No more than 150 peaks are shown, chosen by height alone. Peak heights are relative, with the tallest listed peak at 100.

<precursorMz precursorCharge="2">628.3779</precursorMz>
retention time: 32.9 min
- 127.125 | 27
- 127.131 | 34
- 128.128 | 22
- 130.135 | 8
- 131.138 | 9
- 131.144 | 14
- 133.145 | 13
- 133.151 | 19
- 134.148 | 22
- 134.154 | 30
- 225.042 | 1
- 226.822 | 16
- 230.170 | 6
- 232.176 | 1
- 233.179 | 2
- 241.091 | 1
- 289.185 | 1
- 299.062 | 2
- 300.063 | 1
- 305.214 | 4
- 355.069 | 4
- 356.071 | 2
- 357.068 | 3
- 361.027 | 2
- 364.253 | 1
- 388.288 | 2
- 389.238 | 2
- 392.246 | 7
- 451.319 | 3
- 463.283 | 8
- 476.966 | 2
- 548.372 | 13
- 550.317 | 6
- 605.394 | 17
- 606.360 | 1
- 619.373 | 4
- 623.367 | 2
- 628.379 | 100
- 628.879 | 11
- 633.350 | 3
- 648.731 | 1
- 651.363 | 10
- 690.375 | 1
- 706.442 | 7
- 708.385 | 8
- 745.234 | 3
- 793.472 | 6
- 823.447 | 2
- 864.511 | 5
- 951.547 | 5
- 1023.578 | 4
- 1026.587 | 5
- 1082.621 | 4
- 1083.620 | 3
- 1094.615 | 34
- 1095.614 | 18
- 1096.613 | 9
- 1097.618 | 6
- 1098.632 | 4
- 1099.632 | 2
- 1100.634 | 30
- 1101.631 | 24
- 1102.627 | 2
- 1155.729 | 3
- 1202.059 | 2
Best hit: [+304.2071]-SASTGPK[+304.2071]
Conf.: confident, 99%
PTMs: a TMTpro tag on the N-terminus and a TMTpro tag on K7 | Precursor mass error: -1.3 ppm | Matched intensity: 66% | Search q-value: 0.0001 | Protein: Fe2OG dioxygenase domain-containing protein (Bd0719, Q6MPX0) | Taxon: Bdellovibrio bacteriovorus | Order taken from the database: none
Peak labels: 628.379 -> parent^2, 127.131 -> reporter ion, 134.154 -> reporter ion, 127.125 -> reporter ion, 128.128 -> reporter ion, 134.148 -> reporter ion, 133.151 -> reporter ion, 605.394 -> y3, 131.144 -> reporter ion, 133.145 -> reporter ion, 548.372 -> y2, 628.879 -> parent^2 iso1, 651.363 -> b4, 131.138 -> reporter ion, 708.385 -> b5, 130.135 -> reporter ion, 463.283 -> b2, 706.442 -> y4, 392.246 -> b1, 793.472 -> y5, 550.317 -> b3, 864.511 -> y6, 619.373 -> parent-18^2, 305.214 -> intact tag, 451.319 -> y1, 633.350 -> b4-18, 623.367 -> a4, 690.375 -> b5-18, 364.253 -> a1

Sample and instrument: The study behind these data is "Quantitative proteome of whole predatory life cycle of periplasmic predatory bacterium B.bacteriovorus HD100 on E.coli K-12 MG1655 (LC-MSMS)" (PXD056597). In terms of species, the sample is from Bdellovibrio bacteriovorus HD100. Recorded for this sample: strain: HD100 and K-12 MG1655; material: cell pellet; genotype: wild type; medium: Ca/HEPES buffer. The sample was digested using trypsin. Instrument | Orbitrap Fusion Lumos.